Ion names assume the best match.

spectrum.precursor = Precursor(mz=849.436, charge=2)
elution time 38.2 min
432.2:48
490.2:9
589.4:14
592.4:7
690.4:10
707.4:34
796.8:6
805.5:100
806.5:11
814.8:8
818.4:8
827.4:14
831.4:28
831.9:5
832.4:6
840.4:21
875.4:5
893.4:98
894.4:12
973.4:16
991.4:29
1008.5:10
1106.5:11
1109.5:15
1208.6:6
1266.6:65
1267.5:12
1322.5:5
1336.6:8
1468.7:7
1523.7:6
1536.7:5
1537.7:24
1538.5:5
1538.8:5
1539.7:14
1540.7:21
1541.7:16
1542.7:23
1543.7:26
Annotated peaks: 432.2 -> y4 | 490.2 -> b3 | 589.4 -> b4 | 690.4 -> b5 | 805.5 -> b6 | 806.5 -> b6 isotope | 818.4 -> y8-H2O | 840.4 -> precursor-H2O^2 | 875.4 -> y9-H2O | 893.4 -> y9 | 894.4 -> y9 isotope | 991.4 -> y10-NH3 | 1008.5 -> y10 | 1109.5 -> y11 | 1208.6 -> y12 | 1266.6 -> b11 | 1267.5 -> b11 isotope | 1336.6 -> y14 | 1523.7 -> b14
Proposed sequence: [+304.2071]-GGAVTDGTSTDASVR - 99%
PTMs: a TMTpro tag on the N-terminus
Elemental formula: C62[13C]7H117N19[15N]2O28
Monoisotopic mass: 1696.8552 Da
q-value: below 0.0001
Source protein: O-methyltransferase (KY5_2405, A0A291Q7E9)
Protein positions: 170-184
Protein's organism: Streptomyces formicae
Measured neutral mass: 1696.857 Da
Order not shown by the fragments: G2-A3, G7-D11, A12-V14

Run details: Material from Streptomyces formicae was analysed. Experimental condition: material: whole-cell biomass; medium: SFM agar; time: 5 days growth. Cleavage enzyme: trypsin. For these measurements the instrument was Orbitrap Eclipse and fragmentation was done by CID. Fragment tolerance: 0.5 m/z.